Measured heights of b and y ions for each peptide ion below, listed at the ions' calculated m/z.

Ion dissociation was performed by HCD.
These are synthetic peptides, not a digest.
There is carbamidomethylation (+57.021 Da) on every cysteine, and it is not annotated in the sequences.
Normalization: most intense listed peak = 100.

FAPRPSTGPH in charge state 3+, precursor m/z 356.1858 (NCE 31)
156.077:24 [y1] / 219.113:13 [b2] / 253.130:14 [y2] / 285.163:2 [b5(2+)] / 298.145:3 [y6(2+)]
310.151:8 [y3] / 376.196:5 [y7(2+)] / 411.199:5 [y4] / 424.722:100 [y8(2+)] / 460.241:25 [y9(2+)]
498.231:4 [y5] / 569.319:2 [b5] / 595.283:19 [y6]

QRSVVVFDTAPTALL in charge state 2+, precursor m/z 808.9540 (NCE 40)
132.102:4 [y1] / 245.186:22 [y2] / 285.167:10 [b2] / 316.223:2 [y3] / 372.199:8 [b3]
408.740:8 [b7(2+)] / 417.271:2 [y4] / 466.253:11 [b8(2+)] / 471.267:14 [b4] / 514.324:18 [y5]
516.777:17 [b9(2+)] / 570.336:51 [b5] / 669.404:89 [b6] / 816.473:26 [b7] / 931.500:100 [b8]
1032.547:34 [b9] / 1103.584:72 [b10] / 1301.685:3 [b12] / 1372.722:5 [b13]

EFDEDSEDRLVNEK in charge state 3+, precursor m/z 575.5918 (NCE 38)
147.113:100 [y1] / 276.155:24 [y2] / 390.198:34 [y3] / 437.243:24 [y7(2+)] / 489.267:10 [y4]
501.764:12 [y8(2+)] / 545.280:61 [y9(2+)] / 602.794:39 [y10(2+)] / 667.315:17 [y11(2+)] / 724.829:32 [y12(2+)]
758.452:15 [y6] / 873.479:17 [y7] / 1002.521:7 [y8] / 1089.553:15 [y9] / 1204.580:10 [y10]

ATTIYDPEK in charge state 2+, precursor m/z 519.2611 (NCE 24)
147.113:3 [y1] / 173.092:29 [b2] / 274.140:5 [b3] / 373.208:44 [y3] / 382.695:5 [y6(2+)]
387.224:4 [b4] / 433.219:16 [y7(2+)] / 483.743:4 [y8(2+)] / 488.235:16 [y4] / 651.298:100 [y5]
764.383:43 [y6] / 865.430:81 [y7] / 966.478:2 [y8]